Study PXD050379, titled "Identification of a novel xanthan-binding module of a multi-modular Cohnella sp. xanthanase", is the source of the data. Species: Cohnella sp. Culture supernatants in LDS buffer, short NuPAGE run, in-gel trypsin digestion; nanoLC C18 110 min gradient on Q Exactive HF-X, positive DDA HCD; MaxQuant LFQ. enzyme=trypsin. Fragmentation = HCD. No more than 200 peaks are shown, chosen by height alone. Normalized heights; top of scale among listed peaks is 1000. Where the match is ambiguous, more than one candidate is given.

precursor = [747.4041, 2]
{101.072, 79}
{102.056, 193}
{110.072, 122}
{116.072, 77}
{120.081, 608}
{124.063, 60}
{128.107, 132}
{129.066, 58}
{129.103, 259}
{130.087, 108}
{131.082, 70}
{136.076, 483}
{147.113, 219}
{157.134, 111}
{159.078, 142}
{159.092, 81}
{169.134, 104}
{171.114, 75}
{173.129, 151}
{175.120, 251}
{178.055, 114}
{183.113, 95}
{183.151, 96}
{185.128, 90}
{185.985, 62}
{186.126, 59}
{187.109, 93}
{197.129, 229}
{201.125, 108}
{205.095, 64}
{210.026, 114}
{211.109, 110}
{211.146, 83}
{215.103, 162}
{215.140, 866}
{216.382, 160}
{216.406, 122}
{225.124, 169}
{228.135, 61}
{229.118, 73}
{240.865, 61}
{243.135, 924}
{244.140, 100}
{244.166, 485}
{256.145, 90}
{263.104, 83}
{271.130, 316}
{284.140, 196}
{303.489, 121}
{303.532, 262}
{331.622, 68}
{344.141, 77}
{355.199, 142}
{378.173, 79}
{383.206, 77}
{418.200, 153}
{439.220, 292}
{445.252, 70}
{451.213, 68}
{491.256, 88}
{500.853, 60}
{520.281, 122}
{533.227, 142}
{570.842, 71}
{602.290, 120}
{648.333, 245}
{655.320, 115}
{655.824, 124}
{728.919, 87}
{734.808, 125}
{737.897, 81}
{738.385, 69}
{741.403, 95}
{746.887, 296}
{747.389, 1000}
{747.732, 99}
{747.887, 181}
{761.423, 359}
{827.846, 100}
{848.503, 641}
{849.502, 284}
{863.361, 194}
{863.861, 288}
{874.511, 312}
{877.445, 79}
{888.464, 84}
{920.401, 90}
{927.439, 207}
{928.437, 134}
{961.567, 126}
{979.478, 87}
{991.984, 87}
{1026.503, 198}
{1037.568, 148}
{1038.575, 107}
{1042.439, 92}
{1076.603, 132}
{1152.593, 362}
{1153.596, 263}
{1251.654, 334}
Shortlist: none found
Neutral mass: 1492.794 Da